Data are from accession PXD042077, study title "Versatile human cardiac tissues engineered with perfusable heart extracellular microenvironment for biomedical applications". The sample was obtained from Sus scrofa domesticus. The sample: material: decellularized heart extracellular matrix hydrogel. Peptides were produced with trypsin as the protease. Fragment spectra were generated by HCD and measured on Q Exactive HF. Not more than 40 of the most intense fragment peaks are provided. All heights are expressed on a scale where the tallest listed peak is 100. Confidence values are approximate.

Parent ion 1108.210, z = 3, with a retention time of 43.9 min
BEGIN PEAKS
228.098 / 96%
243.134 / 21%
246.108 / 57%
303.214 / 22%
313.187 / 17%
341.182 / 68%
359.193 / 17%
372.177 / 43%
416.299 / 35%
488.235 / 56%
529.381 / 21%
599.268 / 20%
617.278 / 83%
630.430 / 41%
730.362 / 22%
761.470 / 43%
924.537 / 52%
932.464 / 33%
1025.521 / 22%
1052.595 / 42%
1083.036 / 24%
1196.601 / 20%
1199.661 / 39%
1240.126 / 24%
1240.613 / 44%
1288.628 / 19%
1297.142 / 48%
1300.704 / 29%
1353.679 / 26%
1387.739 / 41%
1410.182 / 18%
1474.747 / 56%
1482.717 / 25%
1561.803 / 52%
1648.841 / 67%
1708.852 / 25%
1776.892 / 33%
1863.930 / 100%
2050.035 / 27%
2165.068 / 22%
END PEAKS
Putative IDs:
#1 (cam)-TSIEELNSNIDSVSQSSSSTFQYMTLLKR | 0.75
#2 something unlisted | 0.25
Neutral mass: 3321.608 Da
Peak identities:
ion	m/z
y2	303.214
y3	416.299
y4	529.381
y5	630.430
y6	761.470
y7	924.537
y8	1052.595
y9	1199.661
y10	1300.704
y11	1387.739
y13	1561.803
y14	1648.841
y15	1776.892
y16	1863.930
y16++	932.464
y18	2050.035
y18++	1025.521
y19	2165.068
y19++	1083.036
y21++	1196.601
y22++	1240.126
y23++	1297.142
y24++	1353.679
y26++	1482.717
b2	246.108
b3	359.193
b4	488.235
b5	617.278
b6	730.362
y23-NH3++	1288.628
b2-H2O	228.098
b3-H2O	341.182
b5-H2O	599.268
int. IE	243.134
int. IEE	372.177